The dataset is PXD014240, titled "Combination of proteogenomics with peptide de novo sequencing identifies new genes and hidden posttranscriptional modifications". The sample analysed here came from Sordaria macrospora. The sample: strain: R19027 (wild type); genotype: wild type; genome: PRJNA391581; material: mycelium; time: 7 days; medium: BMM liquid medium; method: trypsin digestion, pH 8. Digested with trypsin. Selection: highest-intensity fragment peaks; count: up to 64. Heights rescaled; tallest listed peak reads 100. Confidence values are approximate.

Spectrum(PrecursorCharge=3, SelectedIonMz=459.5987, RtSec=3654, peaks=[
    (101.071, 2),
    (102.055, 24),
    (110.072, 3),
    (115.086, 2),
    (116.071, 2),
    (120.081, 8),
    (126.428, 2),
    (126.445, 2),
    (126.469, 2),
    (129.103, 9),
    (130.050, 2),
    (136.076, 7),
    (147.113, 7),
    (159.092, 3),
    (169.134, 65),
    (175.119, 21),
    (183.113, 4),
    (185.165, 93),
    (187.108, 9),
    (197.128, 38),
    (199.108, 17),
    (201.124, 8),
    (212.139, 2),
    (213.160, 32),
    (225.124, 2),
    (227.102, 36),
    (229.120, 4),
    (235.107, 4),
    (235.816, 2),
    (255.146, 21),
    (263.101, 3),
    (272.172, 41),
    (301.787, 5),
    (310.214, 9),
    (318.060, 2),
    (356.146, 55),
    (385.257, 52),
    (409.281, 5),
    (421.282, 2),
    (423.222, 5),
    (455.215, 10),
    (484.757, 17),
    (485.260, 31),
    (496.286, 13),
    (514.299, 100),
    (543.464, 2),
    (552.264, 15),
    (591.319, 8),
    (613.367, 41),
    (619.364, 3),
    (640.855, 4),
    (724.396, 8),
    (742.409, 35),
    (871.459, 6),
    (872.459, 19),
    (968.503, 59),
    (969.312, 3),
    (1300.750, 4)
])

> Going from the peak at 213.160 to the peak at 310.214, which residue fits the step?
They sit 97.054 apart, and that matches proline (P) (residue mass 97.053).

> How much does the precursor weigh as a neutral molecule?
M = (m/z − 1.00728) × 3 = 1375.774 Da.

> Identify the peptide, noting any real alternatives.
IVPVPEEVELPR (confidence 99%)

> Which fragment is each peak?
imm. E = 102.055, int. VP-CO = 169.134, y1 = 175.119, a2 = 185.165, int. VP = 197.128, int. PE-CO = 199.108, int. EV-CO = 201.124, b2 = 213.160, int. PE = 227.102, int. EV = 229.120, y2-NH3 = 255.146, y2 = 272.172, b3 = 310.214, int. PEE = 356.146, y3 = 385.257, b4 = 409.281, int. PVPE = 423.222, int. VPEE = 455.215, y8(2+) = 484.757, y4-H2O = 496.286, y4 = 514.299, int. PVPEE = 552.264, y5 = 613.367, y6-H2O = 724.396, y6 = 742.409, y7 = 871.459, y8 = 968.503